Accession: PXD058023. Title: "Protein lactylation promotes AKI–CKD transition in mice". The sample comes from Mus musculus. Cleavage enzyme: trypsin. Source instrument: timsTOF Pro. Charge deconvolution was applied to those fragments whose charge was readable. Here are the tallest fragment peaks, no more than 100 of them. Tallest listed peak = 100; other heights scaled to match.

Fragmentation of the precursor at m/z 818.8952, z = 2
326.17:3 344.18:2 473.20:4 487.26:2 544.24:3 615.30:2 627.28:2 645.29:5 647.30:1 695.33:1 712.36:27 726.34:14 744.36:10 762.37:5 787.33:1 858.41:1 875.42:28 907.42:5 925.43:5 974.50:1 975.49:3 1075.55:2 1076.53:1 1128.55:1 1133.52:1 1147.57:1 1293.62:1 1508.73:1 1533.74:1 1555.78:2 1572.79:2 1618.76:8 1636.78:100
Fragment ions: 326.17: b2-H2O, 344.18: b2, 473.20: b3-H2O, 544.24: b4-H2O, 615.30: y5, 645.29: b5-H2O, 647.30: y11(2+), 695.33: y6-NH3, 712.36: y6, 744.36: b6-H2O, 762.37: b6, 858.41: y7-NH3, 875.42: y7, 907.42: b7-H2O, 925.43: b7, 974.50: y8, 1075.55: y9, 1128.55: y10-H2O, 1133.52: b9-H2O, 1293.62: y11, 1636.78: precursor
Plausible peptides:
1. EK[hydroxyisobutyryl]M[Oxidation]ATVYPEPQNK - 85%
Mods: hydroxyisobutyrylation on K2 and oxidation on M3 | Calculated mass: 1635.7814 Da | Precursor mass error: -3.4 ppm | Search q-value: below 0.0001 | From protein: NADP-dependent malic enzyme (Me1, P06801) | Protein positions: 524-536 | Stretches of unproven order: E1-K2, M3-A4, E9-K13